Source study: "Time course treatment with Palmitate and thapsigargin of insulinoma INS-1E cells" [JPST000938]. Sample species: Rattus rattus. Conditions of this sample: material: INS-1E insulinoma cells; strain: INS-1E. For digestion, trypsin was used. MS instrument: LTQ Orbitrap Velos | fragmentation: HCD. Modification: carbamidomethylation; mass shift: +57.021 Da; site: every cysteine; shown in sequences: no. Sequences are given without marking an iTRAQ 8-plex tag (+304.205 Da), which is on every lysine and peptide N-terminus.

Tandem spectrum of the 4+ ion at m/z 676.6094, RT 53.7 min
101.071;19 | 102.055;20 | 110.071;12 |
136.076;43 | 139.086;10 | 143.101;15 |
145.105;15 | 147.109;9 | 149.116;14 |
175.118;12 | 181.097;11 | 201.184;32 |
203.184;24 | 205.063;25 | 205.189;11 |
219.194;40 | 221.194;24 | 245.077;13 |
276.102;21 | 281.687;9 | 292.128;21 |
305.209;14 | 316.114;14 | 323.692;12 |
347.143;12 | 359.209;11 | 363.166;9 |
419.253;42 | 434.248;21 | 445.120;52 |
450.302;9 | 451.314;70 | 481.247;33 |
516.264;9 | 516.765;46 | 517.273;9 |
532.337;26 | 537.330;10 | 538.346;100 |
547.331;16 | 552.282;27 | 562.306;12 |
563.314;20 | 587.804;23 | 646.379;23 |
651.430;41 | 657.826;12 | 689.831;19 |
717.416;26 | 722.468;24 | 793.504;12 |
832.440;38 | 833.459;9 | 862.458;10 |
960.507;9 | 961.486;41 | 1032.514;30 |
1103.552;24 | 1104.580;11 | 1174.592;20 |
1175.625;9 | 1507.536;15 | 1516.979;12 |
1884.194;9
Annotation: 101.071 = Q immonium; 102.055 = E immonium; 136.076 = Y immonium; 205.063 = internal M[Oxidation]G; 245.077 = internal DE; 276.102 = internal AM[Oxidation]G; 292.128 = internal YQ; 305.209 = tag ion; 316.114 = internal ADE; 363.166 = internal YQA; 419.253 = b1+; 451.314 = y1+; 532.337 = b2+; 538.346 = y2+; 646.379 = b3+; 651.430 = y3+; 717.416 = b4+; 722.468 = y4+; 793.504 = y5+; 832.440 = b5+; 961.486 = b6+; 1032.514 = b7+; 1103.552 = b8+; 1174.592 = b9+
Top hit: NINADEAAAM[Oxidation]GAVYQAAALSK
Probability correct: 99%
Runners-up: none
PTMs: oxidation on M10 | Theoretical neutral mass: 2702.4159 Da | Intensity explained: 51% | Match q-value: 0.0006 | Protein: Hypoxia up-regulated protein 1 (Hyou1, Q63617) | Neutral mass: 2702.408 Da | Residues whose order the peaks leave open: M10-A16